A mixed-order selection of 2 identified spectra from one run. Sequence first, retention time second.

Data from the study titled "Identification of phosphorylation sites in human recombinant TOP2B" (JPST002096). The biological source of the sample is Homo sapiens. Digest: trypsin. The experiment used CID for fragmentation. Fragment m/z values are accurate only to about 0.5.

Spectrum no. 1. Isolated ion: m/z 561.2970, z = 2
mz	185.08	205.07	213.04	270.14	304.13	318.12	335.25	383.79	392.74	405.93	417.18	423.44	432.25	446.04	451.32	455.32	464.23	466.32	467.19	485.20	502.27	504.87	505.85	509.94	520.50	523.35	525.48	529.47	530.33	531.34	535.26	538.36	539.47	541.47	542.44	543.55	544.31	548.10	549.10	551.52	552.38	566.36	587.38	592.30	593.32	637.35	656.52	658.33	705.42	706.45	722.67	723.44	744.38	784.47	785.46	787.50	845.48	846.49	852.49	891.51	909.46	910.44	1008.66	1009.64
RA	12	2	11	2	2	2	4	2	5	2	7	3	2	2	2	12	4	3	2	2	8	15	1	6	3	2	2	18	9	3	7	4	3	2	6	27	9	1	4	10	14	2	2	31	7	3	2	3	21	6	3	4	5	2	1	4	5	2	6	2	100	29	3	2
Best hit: LVGM(ox)LGAESTK
Chance of being right: 99%
Lower-ranked matches: nothing close
Peak assignments: [(335.25, "y3"), (464.23, "y4"), (535.26, "y5"), (592.30, "y6"), (705.42, "y7"), (852.49, "y8"), (909.46, "y9"), (455.32, "y9^2"), (1008.66, "y10"), (504.87, "y10^2"), (213.04, "b2"), (417.18, "b4"), (530.33, "b5"), (587.38, "b6"), (658.33, "b7"), (787.50, "b8"), (318.12, "y3-NH3"), (185.08, "a2"), (502.27, "a5"), (552.38, "parent-H2O^2"), (531.34, "b5+i"), (593.32, "y6+i"), (706.45, "y7+i"), (910.44, "y9+i"), (1009.64, "y10+i")]
Elution time: 25.9 minutes

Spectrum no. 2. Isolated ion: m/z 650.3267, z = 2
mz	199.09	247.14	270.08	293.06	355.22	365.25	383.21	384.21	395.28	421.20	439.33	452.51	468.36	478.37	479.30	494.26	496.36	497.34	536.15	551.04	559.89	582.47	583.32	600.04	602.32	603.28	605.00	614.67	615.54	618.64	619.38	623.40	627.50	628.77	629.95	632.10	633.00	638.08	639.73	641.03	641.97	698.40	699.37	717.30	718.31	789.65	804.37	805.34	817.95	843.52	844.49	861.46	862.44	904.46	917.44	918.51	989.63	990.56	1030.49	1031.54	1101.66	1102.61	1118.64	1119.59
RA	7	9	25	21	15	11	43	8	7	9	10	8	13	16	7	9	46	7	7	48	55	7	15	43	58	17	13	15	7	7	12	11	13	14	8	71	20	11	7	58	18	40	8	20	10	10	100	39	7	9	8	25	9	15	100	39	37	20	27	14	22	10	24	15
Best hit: TPALISDYKEY
Chance of being right: 99%
Lower-ranked matches: nothing close
Peak assignments: [(439.33, "y3"), (602.32, "y4"), (717.30, "y5"), (804.37, "y6"), (917.44, "y7"), (1030.49, "y8"), (1101.66, "y9"), (600.04, "y10^2"), (199.09, "b2"), (270.08, "b3"), (383.21, "b4"), (496.36, "b5"), (583.32, "b6"), (698.40, "b7"), (861.46, "b8"), (989.63, "b9"), (1118.64, "b10"), (559.89, "b10^2"), (421.20, "y3-H2O"), (365.25, "b4-H2O"), (478.37, "b5-H2O"), (843.52, "b8-H2O"), (355.22, "a4"), (468.36, "a5"), (641.03, "parent-H2O^2"), (384.21, "b4+i"), (479.30, "b5-H2O+i"), (497.34, "b5+i"), (603.28, "y4+i"), (718.31, "y5+i"), (805.34, "y6+i"), (862.44, "b8+i"), (918.51, "y7+i"), (990.56, "b9+i"), (1031.54, "y8+i"), (1102.61, "y9+i"), (1119.59, "b10+i")]
Elution time: 37.3 minutes